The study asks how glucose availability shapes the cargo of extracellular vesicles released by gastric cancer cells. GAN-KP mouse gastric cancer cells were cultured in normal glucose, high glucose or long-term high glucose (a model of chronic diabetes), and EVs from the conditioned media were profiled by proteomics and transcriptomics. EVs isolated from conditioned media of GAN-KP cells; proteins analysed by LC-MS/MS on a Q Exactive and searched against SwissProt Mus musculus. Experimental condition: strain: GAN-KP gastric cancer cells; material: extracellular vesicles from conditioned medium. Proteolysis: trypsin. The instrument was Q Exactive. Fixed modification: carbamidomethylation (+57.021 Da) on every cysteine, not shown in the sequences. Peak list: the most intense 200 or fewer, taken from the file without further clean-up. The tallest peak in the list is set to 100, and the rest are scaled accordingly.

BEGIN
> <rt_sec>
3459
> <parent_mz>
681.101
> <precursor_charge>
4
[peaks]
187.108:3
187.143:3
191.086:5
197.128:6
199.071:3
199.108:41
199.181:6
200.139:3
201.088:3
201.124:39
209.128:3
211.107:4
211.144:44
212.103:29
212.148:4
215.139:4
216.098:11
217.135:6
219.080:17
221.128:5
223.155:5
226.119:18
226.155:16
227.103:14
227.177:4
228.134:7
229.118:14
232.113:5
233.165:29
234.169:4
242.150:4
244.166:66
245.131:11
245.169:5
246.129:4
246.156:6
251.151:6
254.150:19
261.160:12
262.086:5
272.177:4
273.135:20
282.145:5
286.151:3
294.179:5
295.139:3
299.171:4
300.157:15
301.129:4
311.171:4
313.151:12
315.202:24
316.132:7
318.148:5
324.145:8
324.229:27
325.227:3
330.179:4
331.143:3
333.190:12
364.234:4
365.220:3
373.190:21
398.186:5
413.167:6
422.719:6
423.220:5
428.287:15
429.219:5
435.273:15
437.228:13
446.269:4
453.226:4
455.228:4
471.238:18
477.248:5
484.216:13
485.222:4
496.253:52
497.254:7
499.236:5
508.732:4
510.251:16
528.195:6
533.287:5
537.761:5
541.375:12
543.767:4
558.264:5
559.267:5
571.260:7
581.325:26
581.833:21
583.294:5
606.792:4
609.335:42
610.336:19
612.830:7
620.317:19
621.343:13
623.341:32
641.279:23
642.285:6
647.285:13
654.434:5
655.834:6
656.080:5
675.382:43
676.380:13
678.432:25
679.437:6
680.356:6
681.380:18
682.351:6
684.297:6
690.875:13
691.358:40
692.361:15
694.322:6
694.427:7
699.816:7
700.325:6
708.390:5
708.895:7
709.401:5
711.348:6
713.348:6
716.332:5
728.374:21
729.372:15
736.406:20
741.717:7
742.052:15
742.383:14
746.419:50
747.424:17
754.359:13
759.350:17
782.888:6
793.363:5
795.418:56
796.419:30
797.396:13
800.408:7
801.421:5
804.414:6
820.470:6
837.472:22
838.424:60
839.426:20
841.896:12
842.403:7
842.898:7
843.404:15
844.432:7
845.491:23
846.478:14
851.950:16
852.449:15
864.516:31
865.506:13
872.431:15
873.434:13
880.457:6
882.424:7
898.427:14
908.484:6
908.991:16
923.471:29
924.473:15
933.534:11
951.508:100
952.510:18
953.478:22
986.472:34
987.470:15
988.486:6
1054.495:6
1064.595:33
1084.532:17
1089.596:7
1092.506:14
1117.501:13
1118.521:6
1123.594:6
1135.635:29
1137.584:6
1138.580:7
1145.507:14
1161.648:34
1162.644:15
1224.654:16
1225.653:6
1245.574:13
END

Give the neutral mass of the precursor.
The m/z less the proton mass (1.00728), all multiplied by 4, is 2720.375 Da.

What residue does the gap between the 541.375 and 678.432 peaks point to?
Subtraction gives 137.057, which matches the residue mass of histidine (H) (137.059).

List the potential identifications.
TPNWPDRDYPVGVTCVWHIIAPK
Probability correct: 99%

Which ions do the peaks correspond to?
y2 (244.166); y3 (315.202); y4 (428.287); y5 (541.375); y6 (678.432); y7 (864.516); y9 (1123.594); y10 (1224.654); y10 2+ (612.830); y12 2+ (690.875); y19 3+ (741.717); y22 4+ (655.834); b2 (199.108); b3 (313.151); b4 (499.236); b9 (1145.507); b12 2+ (699.816); y2-H2O (226.155); b3-H2O (295.139); a4 (471.238); a9 (1117.501); y2 13C (245.169); y22 4+ 13C (656.080); y6 13C (679.437); y19 3+ 13C (742.052); y19 3+ 13C2 (742.383); y10 13C (1225.653)